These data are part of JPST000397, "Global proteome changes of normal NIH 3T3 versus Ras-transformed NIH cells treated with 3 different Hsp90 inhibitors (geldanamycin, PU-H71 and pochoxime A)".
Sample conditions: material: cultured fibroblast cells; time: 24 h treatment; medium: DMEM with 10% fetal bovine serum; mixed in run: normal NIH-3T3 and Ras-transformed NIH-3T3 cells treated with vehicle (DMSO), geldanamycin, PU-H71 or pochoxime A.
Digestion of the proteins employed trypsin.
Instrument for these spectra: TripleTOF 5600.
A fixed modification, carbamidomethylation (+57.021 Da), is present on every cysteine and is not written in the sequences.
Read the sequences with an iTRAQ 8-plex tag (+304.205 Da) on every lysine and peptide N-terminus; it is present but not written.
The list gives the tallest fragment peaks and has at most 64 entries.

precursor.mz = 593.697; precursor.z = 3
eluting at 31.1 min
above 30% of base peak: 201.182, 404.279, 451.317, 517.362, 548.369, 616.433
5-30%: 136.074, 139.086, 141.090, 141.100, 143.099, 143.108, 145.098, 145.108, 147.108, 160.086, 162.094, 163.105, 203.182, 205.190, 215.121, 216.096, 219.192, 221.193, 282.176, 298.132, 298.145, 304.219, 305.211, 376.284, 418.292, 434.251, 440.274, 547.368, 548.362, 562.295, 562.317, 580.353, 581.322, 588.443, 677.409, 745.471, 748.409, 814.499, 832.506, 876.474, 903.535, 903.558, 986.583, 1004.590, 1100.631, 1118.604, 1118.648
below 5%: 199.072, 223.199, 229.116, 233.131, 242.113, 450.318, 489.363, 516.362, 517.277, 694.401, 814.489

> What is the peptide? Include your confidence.
- VIVESATNIPK - 0.99

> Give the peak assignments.
y1 451.317; y2 548.369; b1 404.279; b2 517.362; b3 616.433; b4 745.471; b5 832.506; b6 903.535; b7 1004.590; b5-18 814.499; b7-18 986.583; b8-18 1100.631; a1 376.284; a2 489.363; a3 588.443; internal TN 216.096; internal VE 229.116; whole tag 305.211